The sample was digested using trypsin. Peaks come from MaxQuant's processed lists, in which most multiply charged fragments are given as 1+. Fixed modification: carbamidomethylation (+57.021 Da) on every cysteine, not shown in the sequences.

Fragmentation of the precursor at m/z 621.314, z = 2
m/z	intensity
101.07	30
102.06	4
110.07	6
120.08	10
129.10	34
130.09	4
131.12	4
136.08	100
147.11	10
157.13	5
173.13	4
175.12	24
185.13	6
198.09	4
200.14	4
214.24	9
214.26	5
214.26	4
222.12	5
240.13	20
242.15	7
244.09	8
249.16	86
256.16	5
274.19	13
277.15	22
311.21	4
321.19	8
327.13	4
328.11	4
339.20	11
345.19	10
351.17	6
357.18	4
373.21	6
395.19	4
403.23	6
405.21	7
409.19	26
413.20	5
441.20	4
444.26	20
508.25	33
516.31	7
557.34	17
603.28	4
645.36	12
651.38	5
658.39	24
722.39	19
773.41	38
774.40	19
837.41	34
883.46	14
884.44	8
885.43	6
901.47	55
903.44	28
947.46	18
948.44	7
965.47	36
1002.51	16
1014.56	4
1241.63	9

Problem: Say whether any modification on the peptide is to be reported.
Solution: Yes. The peptide carries the following: oxidation on M9.

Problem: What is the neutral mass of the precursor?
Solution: 1240.613 Da, i.e. (m/z − 1.00728) × 2.

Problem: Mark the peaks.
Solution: y1 +R at 175.12; y3 +SM(ox) at 409.19; y4 +V at 508.25; y6 +TI at 722.39; y7 +D at 837.41; y8 +Q at 965.47; b2 +YL at 277.15; b3 +Q at 405.21; y3-CH4SO at 345.19; y4-CH4SO at 444.26; y5-CH4SO at 557.34; y6-CH4SO at 658.39; y7-CH4SO at 773.41; y8-CH4SO at 901.47; y8-H2O at 947.46; y8-NH3 at 948.44; y9-CH4SO at 1014.56; b5-H2O at 603.28; b8-NH3 at 903.44; a2 at 249.16; internal-LQ at 242.15; internal-QD at 244.09; internal-LQD at 357.18; imm Q at 101.07; imm Y at 136.08

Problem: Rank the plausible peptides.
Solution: YLQDTIVSM(ox)R - 0.99

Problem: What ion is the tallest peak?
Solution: The signal at m/z 136.08 corresponds to imm Y, namely the immonium ion of tyrosine.